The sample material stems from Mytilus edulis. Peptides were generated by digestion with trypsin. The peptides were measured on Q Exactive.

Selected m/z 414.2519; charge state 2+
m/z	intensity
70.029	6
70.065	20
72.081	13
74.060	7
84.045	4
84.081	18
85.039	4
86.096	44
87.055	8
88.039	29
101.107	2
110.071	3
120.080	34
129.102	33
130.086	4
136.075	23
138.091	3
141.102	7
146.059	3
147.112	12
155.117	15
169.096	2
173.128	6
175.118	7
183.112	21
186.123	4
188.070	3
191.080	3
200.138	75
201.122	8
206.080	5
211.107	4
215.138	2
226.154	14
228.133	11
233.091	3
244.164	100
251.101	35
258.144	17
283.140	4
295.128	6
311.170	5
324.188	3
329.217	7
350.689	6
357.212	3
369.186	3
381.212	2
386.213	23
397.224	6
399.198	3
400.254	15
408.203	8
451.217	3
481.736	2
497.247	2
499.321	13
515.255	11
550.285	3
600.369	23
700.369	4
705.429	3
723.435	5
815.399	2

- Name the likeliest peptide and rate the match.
  NLTVGVPK
Probability correct: 99%
Alternatives: n/a

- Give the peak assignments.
  70.07 imm P | 72.08 imm V | 74.06 imm T | 84.08 imm K-17 | 86.10 imm L/I | 87.06 a1 | 101.11 imm K | 129.10 y1-18 | 130.09 y1-17 | 147.11 y1 | 173.13 int TV-28 | 183.11 int TV-18 | 200.14 a2 | 201.12 int TV | 211.11 b2-17 | 215.14 int LT | 226.15 y2-18 | 228.13 b2 | 244.16 y2 | 258.14 int TVG | 311.17 b3-18 | 357.21 int TVGV | 400.25 y4 | 499.32 y5 | 600.37 y6

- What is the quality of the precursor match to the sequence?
  Computed m/z 414.2529, giving -2.4 ppm error.

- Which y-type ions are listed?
  y1, y2, y4, y5 and y6.

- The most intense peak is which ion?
  That peak, m/z 244.164, is y2: the last 2 residues (PK), charge 1+.

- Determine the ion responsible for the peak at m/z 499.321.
  The ion y5 accounts for m/z 499.321: the last 5 residues (VGVPK), charge 1+.